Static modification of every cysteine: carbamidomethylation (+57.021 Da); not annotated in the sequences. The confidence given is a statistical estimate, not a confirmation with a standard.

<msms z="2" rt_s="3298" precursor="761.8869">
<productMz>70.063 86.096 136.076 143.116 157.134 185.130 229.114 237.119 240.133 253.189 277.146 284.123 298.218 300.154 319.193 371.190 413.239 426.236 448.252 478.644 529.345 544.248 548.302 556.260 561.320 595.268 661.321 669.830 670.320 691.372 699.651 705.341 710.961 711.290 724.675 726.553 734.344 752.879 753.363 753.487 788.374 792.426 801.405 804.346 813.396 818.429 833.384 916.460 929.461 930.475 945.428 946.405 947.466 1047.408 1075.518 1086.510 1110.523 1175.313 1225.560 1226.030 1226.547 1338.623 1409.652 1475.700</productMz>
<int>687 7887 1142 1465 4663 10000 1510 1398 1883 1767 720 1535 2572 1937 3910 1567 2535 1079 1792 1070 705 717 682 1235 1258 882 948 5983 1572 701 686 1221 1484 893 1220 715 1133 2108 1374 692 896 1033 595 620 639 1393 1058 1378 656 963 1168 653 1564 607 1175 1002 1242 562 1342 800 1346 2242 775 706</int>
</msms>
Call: IALDYEQELETAK (confidence 99%)
Modified residues: none
Theoretical neutral mass: 1521.7563 Da
Mass error: +2.0 ppm
Matched intensity: 60%
Backbone bonds with an ion: 9 of 12
Observed mass: 1521.759 Da
Specificity: one end was not made by the enzyme
Residues the ladder does not order: Q7-E8, T11-K13
Labelled peaks: 86.096 -> Imm-L/I; 136.076 -> Imm-Y; 157.134 -> a2; 185.130 -> b2; 298.218 -> b3; 300.154 -> internal ALD; 319.193 -> y3; 371.190 -> internal QEL; 413.239 -> b4; 561.320 -> y5; 661.321 -> y11-NH3++; 669.830 -> y11++; 705.341 -> b6; 752.879 -> prec-H2O++; 753.363 -> prec-NH3++; 801.405 -> y7-NH3; 818.429 -> y7; 929.461 -> y8-H2O; 945.428 -> b8-NH3; 947.466 -> y8; 1075.518 -> b9; 1110.523 -> y9; 1225.560 -> y10; 1338.623 -> y11; 1409.652 -> y12

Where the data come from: Organism(s): Morus alba. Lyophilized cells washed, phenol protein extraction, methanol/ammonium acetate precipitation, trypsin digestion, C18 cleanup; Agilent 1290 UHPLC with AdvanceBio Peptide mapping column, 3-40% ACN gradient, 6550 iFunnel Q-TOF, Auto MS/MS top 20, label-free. Sample conditions: material: suspension culture cells; extract: total protein, phenol extraction, tryptic digest. Protein cleavage by trypsin. The spectra come from 6550 iFunnel Q-TOF LC/MS, and fragmentation was by CID.